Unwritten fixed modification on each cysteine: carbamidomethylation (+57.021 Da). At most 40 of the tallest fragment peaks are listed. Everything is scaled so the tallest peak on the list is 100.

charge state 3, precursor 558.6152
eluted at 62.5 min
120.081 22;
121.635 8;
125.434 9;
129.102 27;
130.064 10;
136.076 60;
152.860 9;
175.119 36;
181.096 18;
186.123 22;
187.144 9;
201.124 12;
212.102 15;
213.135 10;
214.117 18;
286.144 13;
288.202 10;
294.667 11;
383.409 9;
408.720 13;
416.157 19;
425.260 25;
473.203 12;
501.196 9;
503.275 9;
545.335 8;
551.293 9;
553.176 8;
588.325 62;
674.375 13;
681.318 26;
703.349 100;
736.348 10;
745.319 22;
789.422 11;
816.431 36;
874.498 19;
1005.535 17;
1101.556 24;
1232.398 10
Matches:
* M(+15.99)PNTLGDLIDYHLR - 99%
Modifications: oxidation on M1
Elemental formula: C73H116N20O23S
Calculated monoisotopic mass: 1672.8243 Da
Precursor mass error: -0.3 ppm
Explained intensity: 63%
Bonds covered: 8 of 13
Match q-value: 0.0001
Protein: Nephrocystin 3-like N-terminal domain-containing protein (ASPBRDRAFT_162737, A0A1L9U5M6)
Location: 520-533
Protein's organism: Aspergillus brasiliensis
Observed mass: 1672.824 Da
Residues the ladder does not order: M1-L5, G6-D7
Peak labels: y1+ 175.119, y2+ 288.202, y3+ 425.260, y3++ 213.135, y4+ 588.325, y4++ 294.667, y5+ 703.349, y6+ 816.431, y6++ 408.720, y9+ 1101.556, y9++ 551.293, b7+ 745.319, b2-CH4SO+ 181.096, b7-CH4SO+ 681.318, int. PN 212.102, int. DYH 416.157, immonium Y 136.076

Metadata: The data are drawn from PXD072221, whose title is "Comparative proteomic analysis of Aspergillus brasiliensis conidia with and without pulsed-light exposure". The sample material stems from Aspergillus brasiliensis CBS 101740. Sample details: strain: CBS 101740; material: conidia; treatment: untreated control; dose: 0 J/cm2. Digestion was done with trypsin. The measurements were made on Q Exactive HF.